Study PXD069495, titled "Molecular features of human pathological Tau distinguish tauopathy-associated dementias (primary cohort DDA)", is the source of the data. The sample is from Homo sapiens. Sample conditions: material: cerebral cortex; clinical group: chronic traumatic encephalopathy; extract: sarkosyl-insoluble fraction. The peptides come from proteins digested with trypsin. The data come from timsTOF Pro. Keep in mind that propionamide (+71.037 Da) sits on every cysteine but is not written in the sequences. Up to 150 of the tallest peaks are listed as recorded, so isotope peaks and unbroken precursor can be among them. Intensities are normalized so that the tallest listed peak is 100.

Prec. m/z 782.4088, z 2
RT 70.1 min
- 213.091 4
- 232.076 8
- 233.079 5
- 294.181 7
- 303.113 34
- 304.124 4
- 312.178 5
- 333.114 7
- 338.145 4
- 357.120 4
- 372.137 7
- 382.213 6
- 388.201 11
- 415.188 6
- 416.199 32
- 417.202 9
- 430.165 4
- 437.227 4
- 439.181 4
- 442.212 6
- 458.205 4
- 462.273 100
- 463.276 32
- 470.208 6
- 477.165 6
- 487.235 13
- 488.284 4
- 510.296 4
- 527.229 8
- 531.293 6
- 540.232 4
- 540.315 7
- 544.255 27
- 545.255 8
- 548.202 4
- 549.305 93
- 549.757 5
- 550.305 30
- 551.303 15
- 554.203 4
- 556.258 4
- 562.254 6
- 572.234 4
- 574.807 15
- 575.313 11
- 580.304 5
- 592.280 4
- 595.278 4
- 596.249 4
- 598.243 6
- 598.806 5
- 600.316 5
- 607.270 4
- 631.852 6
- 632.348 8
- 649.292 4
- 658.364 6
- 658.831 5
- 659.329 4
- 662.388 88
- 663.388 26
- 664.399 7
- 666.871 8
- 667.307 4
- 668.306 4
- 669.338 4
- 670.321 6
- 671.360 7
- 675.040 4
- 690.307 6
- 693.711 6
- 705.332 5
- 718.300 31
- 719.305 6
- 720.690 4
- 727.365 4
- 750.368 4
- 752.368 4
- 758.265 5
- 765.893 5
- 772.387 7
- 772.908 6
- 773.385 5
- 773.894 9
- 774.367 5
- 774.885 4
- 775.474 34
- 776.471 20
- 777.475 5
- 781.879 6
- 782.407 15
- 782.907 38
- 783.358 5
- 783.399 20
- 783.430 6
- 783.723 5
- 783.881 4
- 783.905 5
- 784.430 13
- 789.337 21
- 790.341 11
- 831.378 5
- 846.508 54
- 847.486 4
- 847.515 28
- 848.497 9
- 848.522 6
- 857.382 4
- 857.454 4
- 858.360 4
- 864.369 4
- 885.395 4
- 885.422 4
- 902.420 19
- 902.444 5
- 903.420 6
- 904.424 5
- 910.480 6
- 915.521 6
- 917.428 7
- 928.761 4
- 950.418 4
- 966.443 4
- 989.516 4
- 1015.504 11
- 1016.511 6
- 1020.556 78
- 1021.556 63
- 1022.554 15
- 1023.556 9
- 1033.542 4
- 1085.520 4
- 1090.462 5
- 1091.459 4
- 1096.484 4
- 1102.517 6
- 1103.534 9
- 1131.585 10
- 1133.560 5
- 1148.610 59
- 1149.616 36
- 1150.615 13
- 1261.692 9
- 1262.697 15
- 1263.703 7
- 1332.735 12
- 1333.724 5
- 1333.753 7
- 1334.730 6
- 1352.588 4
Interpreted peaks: 294.181: y2, 462.273: y4, 549.305: y5, 662.388: y6, 775.474: y7, 846.508: y8, 1020.556: y9, 1148.610: y10, 574.807: y10++, 1261.692: y11, 1332.735: y12, 666.871: y12++, 232.076: b2, 303.113: b3, 416.199: b4, 544.255: b5, 718.300: b6, 789.337: b7, 902.420: b8, 1015.504: b9, 531.293: y5-H2O, 1131.585: y10-NH3, 658.364: y12-NH3++, 527.229: b5-NH3, 885.395: b8-NH3, 1085.520: b10-NH3, 388.201: a4, 690.307: a6, 773.894: p-NH3++, 782.407: p++, 487.235: internal CALQ, 417.202: b4 isotope, 463.276: y4 isotope, 545.255: b5 isotope, 550.305: y5 isotope, 575.313: y10++ isotope, 663.388: y6 isotope, 719.305: b6 isotope, 776.471: y7 isotope, 777.475: y7 2nd isotope, 790.341: b7 isotope, 847.515: y8 isotope, 848.522: y8 2nd isotope, 903.420: b8 isotope, 904.424: b8 2nd isotope, 1016.511: b9 isotope, 1021.556: y9 isotope, 1022.554: y9 2nd isotope, 1023.556: y9 3rd isotope, 1149.616: y10 isotope, 1150.615: y10 2nd isotope
Potential peptides:
  GCALQCAILSPAFK [99%]
Modifications: only the fixed ones | Precursor mass error: +5.2 ppm | Bonds covered: 10 of 13 | Order taken from the database: G1-C2, P11-A12, F13-K14